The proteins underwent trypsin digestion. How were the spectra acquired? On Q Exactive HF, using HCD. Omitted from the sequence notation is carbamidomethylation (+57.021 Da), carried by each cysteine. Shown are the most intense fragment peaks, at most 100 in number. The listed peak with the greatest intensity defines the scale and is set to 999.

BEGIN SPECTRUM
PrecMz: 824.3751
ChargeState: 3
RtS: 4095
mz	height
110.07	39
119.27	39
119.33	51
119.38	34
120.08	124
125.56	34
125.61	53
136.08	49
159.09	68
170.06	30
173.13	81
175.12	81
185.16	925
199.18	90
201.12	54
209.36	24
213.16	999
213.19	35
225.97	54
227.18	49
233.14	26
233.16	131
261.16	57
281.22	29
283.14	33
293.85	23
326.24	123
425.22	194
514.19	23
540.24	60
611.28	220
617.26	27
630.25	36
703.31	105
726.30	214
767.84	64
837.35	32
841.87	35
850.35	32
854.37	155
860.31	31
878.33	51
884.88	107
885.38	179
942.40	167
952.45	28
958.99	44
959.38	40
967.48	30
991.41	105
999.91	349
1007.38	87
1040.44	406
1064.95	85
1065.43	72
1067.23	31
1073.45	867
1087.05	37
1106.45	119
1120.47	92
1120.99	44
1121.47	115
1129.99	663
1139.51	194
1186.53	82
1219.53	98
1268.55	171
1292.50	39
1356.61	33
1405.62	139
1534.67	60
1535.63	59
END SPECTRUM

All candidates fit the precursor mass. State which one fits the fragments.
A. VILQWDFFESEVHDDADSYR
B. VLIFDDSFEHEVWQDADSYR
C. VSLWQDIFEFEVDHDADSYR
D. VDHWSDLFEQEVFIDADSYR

It's B: VLIFDDSFEHEVWQDADSYR. Number of matched b and y ions: 10 for A, 21 for B, 6 for C and 6 for D.

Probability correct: 0.99
Peak assignments: 110.07 is immonium H | 120.08 is immonium F | 136.08 is immonium Y | 159.09 is immonium W | 175.12 is y1 | 185.16 is a2 | 199.18 is int(LI-CO) | 213.16 is b2 | 227.18 is int(LI) | 233.16 is int(IF-CO) | 261.16 is int(IF) | 326.24 is b3 | 425.22 is y3 | 540.24 is y4 | 611.28 is y5 | 703.31 is y11 2+ | 726.30 is y6 | 767.84 is y12 2+ | 854.37 is y7 | 884.88 is y14 2+ | 885.38 is y14 2+ isotope | 942.40 is y15 2+ | 991.41 is y16-NH3 2+ | 999.91 is y16 2+ | 1040.44 is y8 | 1073.45 is y17 2+ | 1120.99 is y18-H2O 2+ | 1121.47 is y18-NH3 2+ | 1129.99 is y18 2+ | 1139.51 is y9 | 1186.53 is y19 2+ | 1268.55 is y10 | 1405.62 is y11 | 1534.67 is y12